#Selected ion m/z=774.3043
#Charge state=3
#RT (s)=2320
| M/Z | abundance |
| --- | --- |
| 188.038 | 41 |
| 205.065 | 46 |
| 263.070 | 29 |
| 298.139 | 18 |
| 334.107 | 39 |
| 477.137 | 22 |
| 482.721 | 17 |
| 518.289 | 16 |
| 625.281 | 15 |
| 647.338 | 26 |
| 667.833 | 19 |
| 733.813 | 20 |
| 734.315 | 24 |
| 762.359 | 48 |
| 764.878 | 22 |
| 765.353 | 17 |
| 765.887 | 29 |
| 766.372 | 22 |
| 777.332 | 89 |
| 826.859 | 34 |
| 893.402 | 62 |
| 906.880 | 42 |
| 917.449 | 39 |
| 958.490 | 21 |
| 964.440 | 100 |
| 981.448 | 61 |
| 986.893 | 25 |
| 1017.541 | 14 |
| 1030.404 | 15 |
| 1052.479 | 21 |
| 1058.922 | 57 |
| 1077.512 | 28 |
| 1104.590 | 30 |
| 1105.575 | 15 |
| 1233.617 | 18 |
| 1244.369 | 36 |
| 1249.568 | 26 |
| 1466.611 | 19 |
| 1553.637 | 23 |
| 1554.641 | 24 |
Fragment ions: 518.289 = y4; 647.338 = y5; 762.359 = y6; 893.402 = y7; 964.440 = y8; 482.721 = y8 2+; 1077.512 = y9; 1249.568 = y11; 625.281 = y11 2+; 1466.611 = y13; 733.813 = y13 2+; 1553.637 = y14; 777.332 = y14 2+; 826.859 = y15 2+; 906.880 = y16 2+; 986.893 = y17 2+; 1030.404 = y18 2+; 1058.922 = y19 2+; 205.065 = b2; 1244.369 = b12; 734.315 = y13 2+ iso1; 1554.641 = y14 iso1
ID: GM[+15.9949]GSC[+57.0215]C[+57.0215]VSGC[+57.0215]GDIAMDEENKK
How sure: high
Elemental formula: C87H145N27O37S5; Precursor error: +0.5 ppm; Cleavages seen: 14 of 20; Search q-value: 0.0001; Observed mass: 2319.891 Da

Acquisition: The peptides result from digestion with trypsin.